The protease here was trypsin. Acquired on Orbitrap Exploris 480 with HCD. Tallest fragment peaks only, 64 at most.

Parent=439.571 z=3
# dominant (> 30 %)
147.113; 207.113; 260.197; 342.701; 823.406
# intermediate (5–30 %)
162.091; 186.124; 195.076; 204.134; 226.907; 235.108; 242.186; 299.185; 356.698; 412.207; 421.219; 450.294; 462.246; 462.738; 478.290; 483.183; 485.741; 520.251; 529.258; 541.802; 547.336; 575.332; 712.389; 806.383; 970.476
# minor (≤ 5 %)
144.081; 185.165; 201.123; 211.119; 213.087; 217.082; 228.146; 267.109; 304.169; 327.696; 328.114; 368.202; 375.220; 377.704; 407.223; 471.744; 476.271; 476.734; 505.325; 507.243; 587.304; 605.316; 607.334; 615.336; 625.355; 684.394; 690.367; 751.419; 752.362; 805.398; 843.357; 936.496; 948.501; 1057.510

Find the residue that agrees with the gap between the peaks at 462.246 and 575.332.
Measured gap 113.086 versus residue mass 113.084: a match to leucine or isoleucine (L/I).

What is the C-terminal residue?
It is lysine (K).

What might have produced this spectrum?
SFARIHETN(+0.98)LK, near certain, 99%

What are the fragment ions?
147.11,y1
207.11,a2
217.08,internal-TN(+0.98)
228.15,internal-AR
235.11,b2
242.19,y2-H2O
260.20,y2
267.11,internal-HE
356.70,b6^2
375.22,y3
421.22,b7^2
462.25,b4
462.74,b8-H2O^2
471.74,b8^2
476.27,y4
478.29,internal-ARIH
483.18,internal-HETN(+0.98)
520.25,b9-H2O^2
529.26,b9^2
541.80,y9^2
547.34,a5
575.33,b5
587.30,y5-H2O
605.32,y5
615.34,y10^2
684.39,a6
712.39,b6
1057.51,b9